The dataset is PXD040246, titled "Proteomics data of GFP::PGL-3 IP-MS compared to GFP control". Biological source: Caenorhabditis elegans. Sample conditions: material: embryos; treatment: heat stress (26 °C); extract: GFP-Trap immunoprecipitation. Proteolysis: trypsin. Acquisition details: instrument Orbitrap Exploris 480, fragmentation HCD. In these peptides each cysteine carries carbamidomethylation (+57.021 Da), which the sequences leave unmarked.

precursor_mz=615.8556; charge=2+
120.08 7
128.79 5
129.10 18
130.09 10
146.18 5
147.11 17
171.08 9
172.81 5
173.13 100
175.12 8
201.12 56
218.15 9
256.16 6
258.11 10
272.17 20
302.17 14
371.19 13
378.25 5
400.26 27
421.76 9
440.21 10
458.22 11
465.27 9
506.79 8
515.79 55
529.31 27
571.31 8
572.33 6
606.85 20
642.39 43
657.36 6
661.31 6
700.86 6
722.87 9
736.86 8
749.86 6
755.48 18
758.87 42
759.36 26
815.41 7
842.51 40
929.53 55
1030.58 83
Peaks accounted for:
- y1, 175.12
- y2, 272.17
- y3, 400.26
- y4, 529.31
- y5, 642.39
- y6, 755.48
- y6 2+, 378.25
- y7, 842.51
- y7 2+, 421.76
- y8, 929.53
- y8 2+, 465.27
- y9, 1030.58
- y9 2+, 515.79
- y10 2+, 572.33
- b2, 201.12
- b3, 302.17
- y9-H2O 2+, 506.79
- b4-H2O, 371.19
- b5-H2O, 458.22
- b6-H2O, 571.31
- a2, 173.13
- parent-H2O 2+, 606.85
Likeliest peptide: SLTSSLLEKPR
ID confidence: 99%
Molecular formula: C53H95N15O18
Matched intensity: 74%
Bonds covered: 10 of 10
Source protein: ANK_REP_REGION domain-containing protein (CELE_F22G12.4, O45398)
Location: 51-61
Organism: Caenorhabditis elegans
Measured neutral mass: 1229.697 Da
Specificity: one end was not made by the enzyme
Stretches of unproven order: none